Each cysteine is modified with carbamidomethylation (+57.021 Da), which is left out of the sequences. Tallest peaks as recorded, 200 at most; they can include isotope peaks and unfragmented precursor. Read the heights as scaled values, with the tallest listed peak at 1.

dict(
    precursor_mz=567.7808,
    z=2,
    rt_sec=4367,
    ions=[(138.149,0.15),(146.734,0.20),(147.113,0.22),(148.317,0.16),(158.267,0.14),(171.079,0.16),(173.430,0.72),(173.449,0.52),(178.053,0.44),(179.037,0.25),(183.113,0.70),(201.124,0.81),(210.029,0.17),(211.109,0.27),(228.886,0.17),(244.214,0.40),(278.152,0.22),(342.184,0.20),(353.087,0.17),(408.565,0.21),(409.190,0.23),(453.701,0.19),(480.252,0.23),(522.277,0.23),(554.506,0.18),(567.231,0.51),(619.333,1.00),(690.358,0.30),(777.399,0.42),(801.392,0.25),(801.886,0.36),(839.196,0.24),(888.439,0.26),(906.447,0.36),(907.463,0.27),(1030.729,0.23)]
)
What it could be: {"EVESAPLMMK": "99%"}
Precursor error: +0.9 ppm | Intensity explained: 39% | Backbone bonds with an ion: 8 of 9 | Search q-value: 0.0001 | From protein: Acrosin-binding protein (Acrbp, Q3V140) | Location: 273-282 | Organism: Mus musculus | Precursor neutral mass: 1133.547 Da | Order not shown by the fragments: E1-V2
Interpreted peaks: 147.113 y1, 201.124 a2, 211.109 b2-H2O, 278.152 y2, 342.184 int PLM, 409.190 y3, 522.277 y4, 619.333 y5, 690.358 y6, 777.399 y7, 888.439 y8-H2O, 906.447 y8

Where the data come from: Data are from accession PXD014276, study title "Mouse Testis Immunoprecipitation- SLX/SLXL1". Organism: Mus musculus. Sample details: material: testis lysate; treatment: SLX/SLXL1 antibody immunoprecipitation. Proteins were subjected to digestion with trypsin. Method used for fragmentation: HCD.